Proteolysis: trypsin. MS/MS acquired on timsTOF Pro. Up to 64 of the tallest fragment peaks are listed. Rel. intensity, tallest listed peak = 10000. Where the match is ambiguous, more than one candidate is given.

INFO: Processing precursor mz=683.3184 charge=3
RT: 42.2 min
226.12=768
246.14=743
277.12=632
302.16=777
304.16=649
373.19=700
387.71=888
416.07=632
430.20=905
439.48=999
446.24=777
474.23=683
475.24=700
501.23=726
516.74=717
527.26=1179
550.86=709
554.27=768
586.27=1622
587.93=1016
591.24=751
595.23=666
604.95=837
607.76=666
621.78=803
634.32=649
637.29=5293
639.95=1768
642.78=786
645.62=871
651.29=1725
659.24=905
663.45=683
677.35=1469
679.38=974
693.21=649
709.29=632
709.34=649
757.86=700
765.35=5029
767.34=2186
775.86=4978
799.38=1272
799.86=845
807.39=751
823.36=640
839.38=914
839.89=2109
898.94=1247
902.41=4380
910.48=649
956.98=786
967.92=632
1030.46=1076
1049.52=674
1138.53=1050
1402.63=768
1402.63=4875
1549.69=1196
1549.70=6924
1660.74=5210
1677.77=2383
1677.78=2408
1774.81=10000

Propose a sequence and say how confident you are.
LC(+57.02)PQFTAAEQHQGFEER (very strong)

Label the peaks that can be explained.
226.12 is int PQ | 277.12 is int FE | 304.16 is y2 | 373.19 is int PQF | 474.23 is int PQFT | 637.29 is y5 | 642.78 is y11-NH3++ | 645.62 is y16+++ | 651.29 is y11++ | 765.35 is y6 | 799.86 is b14-NH3++ | 839.38 is y14++ | 902.41 is y7 | 967.92 is y16++ | 1030.46 is y8 | 1402.63 is y12 | 1549.70 is y13 | 1660.74 is y14-NH3 | 1677.77 is y14 | 1774.81 is y15